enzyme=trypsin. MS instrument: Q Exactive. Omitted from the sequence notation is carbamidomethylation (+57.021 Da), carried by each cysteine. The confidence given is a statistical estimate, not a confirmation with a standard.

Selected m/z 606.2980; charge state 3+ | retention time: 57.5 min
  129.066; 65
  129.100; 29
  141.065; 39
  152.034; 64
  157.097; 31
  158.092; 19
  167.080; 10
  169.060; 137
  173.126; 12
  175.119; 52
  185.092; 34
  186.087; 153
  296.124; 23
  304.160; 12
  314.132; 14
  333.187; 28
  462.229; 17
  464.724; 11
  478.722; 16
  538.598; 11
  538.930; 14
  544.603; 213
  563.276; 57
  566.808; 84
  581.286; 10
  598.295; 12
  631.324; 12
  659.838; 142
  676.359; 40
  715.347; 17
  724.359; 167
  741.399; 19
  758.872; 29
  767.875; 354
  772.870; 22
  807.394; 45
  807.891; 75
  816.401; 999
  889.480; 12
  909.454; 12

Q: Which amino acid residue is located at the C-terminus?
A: R, that is, arginine.

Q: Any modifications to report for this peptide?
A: No, nothing to report.

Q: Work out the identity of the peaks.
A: y_1 +R at 175.119; y_3 +SA at 333.187; y_4 +E at 462.229; y_5 +T at 563.276; y_6 +L at 676.359; y_8 +NV at 889.480; y_10(2+) +SR at 566.808; y_11(2+) +E at 631.324; y_12(2+) +G at 659.838; y_13(2+) +E at 724.359; y_14(2+) +S at 767.875; y_15(2+) +P at 816.401; y_15(3+) at 544.603; b_2 +GQ at 186.087; y_13-18(2+) at 715.347; y_14-18(2+) at 758.872; y_15-18(2+) at 807.394; y_15-17(2+) at 807.891; b_2-17 at 169.060; a_2 at 158.092; int(PS-28) at 157.097; int(PS-18) at 167.080; int(PS) at 185.092; int(PSE-18) at 296.124; int(PSE) at 314.132

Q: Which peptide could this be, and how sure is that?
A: GQPSEGESRNVLTESAR
Confidence in the match: confident, 99%